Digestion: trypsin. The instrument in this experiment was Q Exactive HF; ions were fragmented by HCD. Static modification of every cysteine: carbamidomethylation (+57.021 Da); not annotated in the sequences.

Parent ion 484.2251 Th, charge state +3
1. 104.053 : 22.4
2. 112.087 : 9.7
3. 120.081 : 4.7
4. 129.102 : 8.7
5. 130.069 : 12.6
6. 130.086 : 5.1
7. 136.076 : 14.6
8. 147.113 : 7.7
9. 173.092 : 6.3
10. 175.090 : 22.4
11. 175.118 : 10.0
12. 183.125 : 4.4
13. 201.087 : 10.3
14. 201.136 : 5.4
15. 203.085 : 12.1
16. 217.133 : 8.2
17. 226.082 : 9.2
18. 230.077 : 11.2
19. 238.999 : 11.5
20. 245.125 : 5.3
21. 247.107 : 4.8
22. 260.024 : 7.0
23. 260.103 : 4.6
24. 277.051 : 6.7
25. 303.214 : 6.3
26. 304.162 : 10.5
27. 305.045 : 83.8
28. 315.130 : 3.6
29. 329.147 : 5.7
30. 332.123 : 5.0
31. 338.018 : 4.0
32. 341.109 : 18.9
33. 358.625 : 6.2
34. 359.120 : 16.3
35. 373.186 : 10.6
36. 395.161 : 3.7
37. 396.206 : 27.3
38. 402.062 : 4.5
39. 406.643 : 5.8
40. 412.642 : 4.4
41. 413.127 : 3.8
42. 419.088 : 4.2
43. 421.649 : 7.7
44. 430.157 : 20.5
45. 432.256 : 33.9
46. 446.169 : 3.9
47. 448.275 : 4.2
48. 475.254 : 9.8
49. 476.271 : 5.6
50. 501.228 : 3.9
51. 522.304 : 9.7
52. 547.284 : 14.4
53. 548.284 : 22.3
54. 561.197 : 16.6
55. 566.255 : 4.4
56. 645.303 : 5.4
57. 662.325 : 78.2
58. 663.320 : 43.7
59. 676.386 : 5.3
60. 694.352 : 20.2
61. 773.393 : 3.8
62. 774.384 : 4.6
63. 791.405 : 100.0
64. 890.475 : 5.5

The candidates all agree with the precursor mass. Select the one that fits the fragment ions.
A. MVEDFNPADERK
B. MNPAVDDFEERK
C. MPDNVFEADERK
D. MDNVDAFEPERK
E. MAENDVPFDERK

The answer is E.

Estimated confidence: 0.99
Fragment annotation: imm(M) (104.053), imm(R-NH3) (112.087), imm(F) (120.081), y1-H2O (129.102), y1-NH3 (130.086), y1 (147.113), a2 (175.090), b2 (203.085), y2 (303.214), AEN internal (315.130), NDV internal (329.147), b3 (332.123), END-H2O internal (341.109), END internal (359.120), y6^2 (396.206), AEND internal (430.157), y3 (432.256), b4 (446.169), y4 (547.284), b5 (561.197), PFDER internal (645.303), y5 (694.352), y6-H2O (773.393), y6-NH3 (774.384), y6 (791.405), y7 (890.475)